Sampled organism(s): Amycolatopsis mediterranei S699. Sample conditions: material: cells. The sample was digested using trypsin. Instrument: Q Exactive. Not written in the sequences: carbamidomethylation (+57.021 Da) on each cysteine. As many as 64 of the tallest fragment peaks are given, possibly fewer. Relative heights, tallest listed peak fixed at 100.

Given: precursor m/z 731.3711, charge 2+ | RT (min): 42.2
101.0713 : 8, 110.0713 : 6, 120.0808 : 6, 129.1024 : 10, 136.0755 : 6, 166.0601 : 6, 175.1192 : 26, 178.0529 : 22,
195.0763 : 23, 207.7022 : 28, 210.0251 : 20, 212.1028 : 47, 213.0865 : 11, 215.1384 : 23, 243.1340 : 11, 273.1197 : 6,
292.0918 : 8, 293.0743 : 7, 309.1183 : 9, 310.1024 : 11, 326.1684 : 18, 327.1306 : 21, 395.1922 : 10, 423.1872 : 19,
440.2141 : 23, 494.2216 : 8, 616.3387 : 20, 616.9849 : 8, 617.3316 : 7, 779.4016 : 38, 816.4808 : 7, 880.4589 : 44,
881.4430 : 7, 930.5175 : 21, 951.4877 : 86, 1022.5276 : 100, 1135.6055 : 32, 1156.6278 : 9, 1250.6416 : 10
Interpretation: NPDLAATYAQLER
Estimated probability: 0.99
Elemental formula: C63H100N18O22 | Calculated mass: 1460.7260 Da | Intensity explained: 76% | Backbone bonds with an ion: 8 of 12 | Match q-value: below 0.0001 | Species: Amycolatopsis mediterranei | Residues whose order the peaks leave open: N1-P2, A9-E12
Matched peaks:
101.0713 : 8 [imm. Q], 110.0713 : 6 [unknown], 120.0808 : 6 [unknown], 129.1024 : 10 [unknown], 136.0755 : 6 [imm. Y], 166.0601 : 6 [unknown], 175.1192 : 26 [y(1)], 178.0529 : 22 [unknown],
195.0763 : 23 [b(2)-NH3], 207.7022 : 28 [unknown], 210.0251 : 20 [unknown], 212.1028 : 47 [b(2)], 213.0865 : 11 [int PD], 215.1384 : 23 [int LE-CO], 243.1340 : 11 [int LE], 273.1197 : 6 [unknown],
292.0918 : 8 [unknown], 293.0743 : 7 [unknown], 309.1183 : 9 [b(3)-H2O], 310.1024 : 11 [b(3)-NH3], 326.1684 : 18 [int PDL], 327.1306 : 21 [b(3)], 395.1922 : 10 [unknown], 423.1872 : 19 [b(4)-NH3],
440.2141 : 23 [b(4)], 494.2216 : 8 [b(5)-NH3], 616.3387 : 20 [y(5)], 616.9849 : 8 [unknown], 617.3316 : 7 [unknown], 779.4016 : 38 [y(6)], 816.4808 : 7 [unknown], 880.4589 : 44 [y(7)],
881.4430 : 7 [unknown], 930.5175 : 21 [unknown], 951.4877 : 86 [y(8)], 1022.5276 : 100 [y(9)], 1135.6055 : 32 [y(10)], 1156.6278 : 9 [unknown], 1250.6416 : 10 [y(11)]